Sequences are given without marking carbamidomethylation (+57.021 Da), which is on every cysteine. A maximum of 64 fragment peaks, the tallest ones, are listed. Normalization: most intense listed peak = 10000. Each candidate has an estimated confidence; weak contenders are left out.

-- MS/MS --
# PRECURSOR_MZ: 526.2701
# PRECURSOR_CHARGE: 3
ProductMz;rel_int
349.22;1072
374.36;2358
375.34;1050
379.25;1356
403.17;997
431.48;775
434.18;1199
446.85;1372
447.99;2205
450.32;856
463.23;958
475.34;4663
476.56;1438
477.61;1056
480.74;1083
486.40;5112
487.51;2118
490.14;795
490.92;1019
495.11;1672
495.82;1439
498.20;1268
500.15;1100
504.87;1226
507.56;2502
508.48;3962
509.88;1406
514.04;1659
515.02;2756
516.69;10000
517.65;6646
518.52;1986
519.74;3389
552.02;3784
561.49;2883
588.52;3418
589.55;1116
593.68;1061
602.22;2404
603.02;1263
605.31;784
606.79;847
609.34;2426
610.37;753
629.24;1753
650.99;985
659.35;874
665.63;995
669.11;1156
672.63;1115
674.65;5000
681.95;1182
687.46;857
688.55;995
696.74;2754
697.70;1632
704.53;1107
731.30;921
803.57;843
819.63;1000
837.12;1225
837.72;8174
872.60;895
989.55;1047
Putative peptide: SQSNSADISVLTAQR
Confidence in the match: 0.90
Modifications: none | Error: +2.0 ppm | Share of listed intensity explained: 18% | Bond coverage: 5 of 14 | Protein: Amine oxidase domain-containing protein (SELMODRAFT_439136, D8R2P3) | Residues: 171-185 | Measured neutral mass: 1575.788 Da
Fragment matches:
b(10)-H2O++ or b(5)-H2O+ 486.40
y(4)+ 475.34
b(11)++ 552.02
y(5)+ 588.52
y(3)+ 374.36
y(5)+ iso1 589.55
b(10)+ 989.55
y(6)+ 687.46
b(8)+ 803.57

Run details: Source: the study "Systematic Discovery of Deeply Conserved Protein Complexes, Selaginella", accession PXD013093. Material from Selaginella moellendorffii was analysed. The digestion used trypsin. Note that the instrument was Orbitrap Fusion Lumos. Fragments were measured at unit resolution, so match them within 0.5 m/z.